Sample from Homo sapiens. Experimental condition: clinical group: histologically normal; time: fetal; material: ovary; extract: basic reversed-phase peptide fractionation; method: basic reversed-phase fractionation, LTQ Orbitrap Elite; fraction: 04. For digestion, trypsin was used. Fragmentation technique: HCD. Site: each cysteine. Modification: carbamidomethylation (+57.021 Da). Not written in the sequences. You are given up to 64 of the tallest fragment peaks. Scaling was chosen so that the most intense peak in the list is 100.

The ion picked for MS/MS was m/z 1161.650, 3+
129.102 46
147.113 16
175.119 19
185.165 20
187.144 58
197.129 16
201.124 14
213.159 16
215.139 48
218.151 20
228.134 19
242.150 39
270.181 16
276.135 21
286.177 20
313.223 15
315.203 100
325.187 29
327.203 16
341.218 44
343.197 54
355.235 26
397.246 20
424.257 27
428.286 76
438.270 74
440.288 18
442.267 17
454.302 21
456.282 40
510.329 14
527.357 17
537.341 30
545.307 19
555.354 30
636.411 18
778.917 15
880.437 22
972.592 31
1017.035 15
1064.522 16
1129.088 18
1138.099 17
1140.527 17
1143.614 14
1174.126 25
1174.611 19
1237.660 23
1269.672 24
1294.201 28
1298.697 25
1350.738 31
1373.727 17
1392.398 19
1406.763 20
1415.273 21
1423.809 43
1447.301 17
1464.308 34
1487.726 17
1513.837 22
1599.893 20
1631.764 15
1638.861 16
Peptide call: TLAGLVVQLLQFQEDAFGKHVTNPAFTKLPAK selected as M+1
Confidence: very likely
Bonds covered: 15 of 31
Taxon: Homo sapiens
Observed mass: 3481.928 Da (M+1 peak)
Order not shown by the fragments: T1-L2, V7-Q8, Q11-K19, H20-N23, A25-K28
Ion assignments:
  147.113 y1
  218.151 y2
  315.203 y3
  428.286 y4
  438.270 y8^2
  972.592 y9
  1423.809 y13
  1237.660 y22^2
  1294.201 y23^2
  1350.738 y24^2
  1464.308 y26^2
  1513.837 y27^2
  215.139 b2
  286.177 b3
  343.197 b4
  456.282 b5
  555.354 b6
  129.102 y1-H2O
  201.124 y2-NH3
  270.181 y5-NH3^2
  1406.763 y13-NH3
  197.129 b2-H2O
  325.187 b4-H2O
  537.341 b6-H2O
  636.411 b7-H2O
  1638.861 b15-NH3
  187.144 a2
  527.357 a6
  185.165 internal-LV-CO
  213.159 internal-LV
  228.134 internal-VQ
  242.150 internal-QL
  276.135 internal-QF
  327.203 internal-VVQ
  341.218 internal-VQL
  355.235 internal-QLL
  440.288 internal-LVVQ
  454.302 internal-VQLL
  545.307 internal-PAFTK